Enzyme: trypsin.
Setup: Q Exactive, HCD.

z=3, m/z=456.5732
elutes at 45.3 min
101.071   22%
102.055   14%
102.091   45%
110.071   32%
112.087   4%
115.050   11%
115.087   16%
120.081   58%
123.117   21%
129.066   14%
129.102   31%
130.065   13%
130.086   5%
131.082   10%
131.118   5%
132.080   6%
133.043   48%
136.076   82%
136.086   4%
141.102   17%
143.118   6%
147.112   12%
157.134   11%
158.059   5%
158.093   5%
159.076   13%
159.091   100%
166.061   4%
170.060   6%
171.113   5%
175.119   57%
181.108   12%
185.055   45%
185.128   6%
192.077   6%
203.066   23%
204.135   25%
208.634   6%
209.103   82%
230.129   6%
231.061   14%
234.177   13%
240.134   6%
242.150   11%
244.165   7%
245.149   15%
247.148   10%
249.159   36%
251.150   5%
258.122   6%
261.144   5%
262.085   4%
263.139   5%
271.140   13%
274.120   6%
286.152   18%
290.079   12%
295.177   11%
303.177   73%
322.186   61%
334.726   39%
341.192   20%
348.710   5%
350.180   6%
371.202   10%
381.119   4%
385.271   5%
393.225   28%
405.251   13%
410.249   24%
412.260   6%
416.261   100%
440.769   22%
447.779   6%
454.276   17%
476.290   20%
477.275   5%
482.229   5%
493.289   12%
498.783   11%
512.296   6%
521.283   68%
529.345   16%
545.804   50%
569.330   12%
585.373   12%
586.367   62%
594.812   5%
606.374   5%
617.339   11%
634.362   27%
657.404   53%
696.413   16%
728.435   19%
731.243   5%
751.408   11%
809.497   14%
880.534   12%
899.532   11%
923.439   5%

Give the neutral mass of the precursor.
1366.698 Da [(m/z − 1.00728) × 3].

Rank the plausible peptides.
1. DDWAALK[GG]LHGK: 0.99

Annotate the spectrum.
mz,ion
159.091,immonium W
110.071,immonium H
129.102,y1-18
204.135,y2
203.066,a2
440.769,y7^2
476.290,y8^2
341.192,y3
454.276,y4
696.413,y5
809.497,y6
231.061,b2
405.251,y6^2
569.330,y9^2
147.112,y1
880.534,y7
348.710,y5^2
130.086,y1-17

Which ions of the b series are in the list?
b2.

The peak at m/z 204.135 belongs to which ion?
m/z 204.135 is labelled y2, which refers to the last 2 residues (GK), charge 1+.

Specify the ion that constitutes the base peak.
m/z 159.091 is immonium W: the immonium ion of tryptophan.